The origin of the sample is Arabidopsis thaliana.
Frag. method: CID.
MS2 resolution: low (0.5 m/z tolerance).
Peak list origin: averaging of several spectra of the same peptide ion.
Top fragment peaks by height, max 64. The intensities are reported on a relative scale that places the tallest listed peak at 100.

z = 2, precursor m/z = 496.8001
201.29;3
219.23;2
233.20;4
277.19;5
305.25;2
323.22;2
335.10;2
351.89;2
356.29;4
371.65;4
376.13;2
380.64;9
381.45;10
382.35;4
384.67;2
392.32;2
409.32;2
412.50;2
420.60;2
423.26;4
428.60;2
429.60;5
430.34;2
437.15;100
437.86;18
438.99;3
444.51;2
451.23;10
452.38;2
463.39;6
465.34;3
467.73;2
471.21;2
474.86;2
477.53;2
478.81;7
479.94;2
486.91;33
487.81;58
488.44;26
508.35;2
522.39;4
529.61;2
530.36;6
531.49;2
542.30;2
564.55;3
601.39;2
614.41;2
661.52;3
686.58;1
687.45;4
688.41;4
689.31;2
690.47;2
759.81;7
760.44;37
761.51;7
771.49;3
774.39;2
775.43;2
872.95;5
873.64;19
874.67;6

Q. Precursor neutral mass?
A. 991.586 Da, i.e. (m/z − 1.00728) × 2.

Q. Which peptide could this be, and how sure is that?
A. (itraq8)-SAPTVIT
Conf.: good

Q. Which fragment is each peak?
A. {"precursor-18^2": 487.81, "b5": 760.44, "b6": 873.64, "b5 isotope": 761.51, "b2": 463.39, "y5": 530.36, "b6 isotope": 874.67, "y2": 233.20, "b4": 661.52, "y5 isotope": 531.49}

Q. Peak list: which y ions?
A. y2 and y5.

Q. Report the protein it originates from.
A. Probable phosphoglucomutase, cytoplasmic 1 (At1g23190, O49299), residues 577 to 583.

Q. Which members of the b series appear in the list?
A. b2, b4, b5 and b6.